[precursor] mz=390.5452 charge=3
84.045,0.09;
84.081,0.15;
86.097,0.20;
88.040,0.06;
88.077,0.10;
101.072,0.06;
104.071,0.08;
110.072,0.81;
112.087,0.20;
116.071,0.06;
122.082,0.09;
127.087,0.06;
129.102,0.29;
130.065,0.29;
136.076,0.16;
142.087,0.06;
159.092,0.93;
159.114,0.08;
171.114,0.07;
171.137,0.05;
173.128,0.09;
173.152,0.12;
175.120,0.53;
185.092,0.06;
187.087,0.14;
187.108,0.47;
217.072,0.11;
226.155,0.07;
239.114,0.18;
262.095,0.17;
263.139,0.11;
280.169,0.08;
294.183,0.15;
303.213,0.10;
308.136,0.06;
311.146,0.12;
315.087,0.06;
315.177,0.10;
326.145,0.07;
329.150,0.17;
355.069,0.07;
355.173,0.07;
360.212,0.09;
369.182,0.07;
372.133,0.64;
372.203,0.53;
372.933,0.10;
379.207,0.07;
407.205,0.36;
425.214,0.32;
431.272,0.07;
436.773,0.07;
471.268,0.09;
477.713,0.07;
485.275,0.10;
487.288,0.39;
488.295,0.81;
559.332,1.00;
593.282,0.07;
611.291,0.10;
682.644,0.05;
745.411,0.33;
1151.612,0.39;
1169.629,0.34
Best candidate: HTSVWAGQKR
Confidence: near certain, 99%
Theoretical neutral mass: 1168.6101 Da
Error: +3.1 ppm
Bond coverage: 8 of 9
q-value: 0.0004
Taxon: Homo sapiens
Neutral mass: 1168.614 Da
Assigned peaks:
y1 175.120
y2 303.213
y3 431.272
y4 488.295
y5 559.332
y5++ 280.169
y6 745.411
b2 239.114
b3 326.145
b4 425.214
b5 611.291
y4-NH3 471.268
b3-H2O 308.136
b4-H2O 407.205
b5-H2O 593.282
internal-SV-CO 159.114
internal-SV 187.108
imm Q-NH3 84.045
imm K-NH3 84.081
imm Q 101.072
imm H 110.072
imm R-NH3 112.087
imm W 159.092

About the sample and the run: Sample source (organism): Homo sapiens. Sample details: extract: MHC class I immunoprecipitated peptides. Peptides analyzed as is, no protease digest. MS/MS acquired on orbitrap.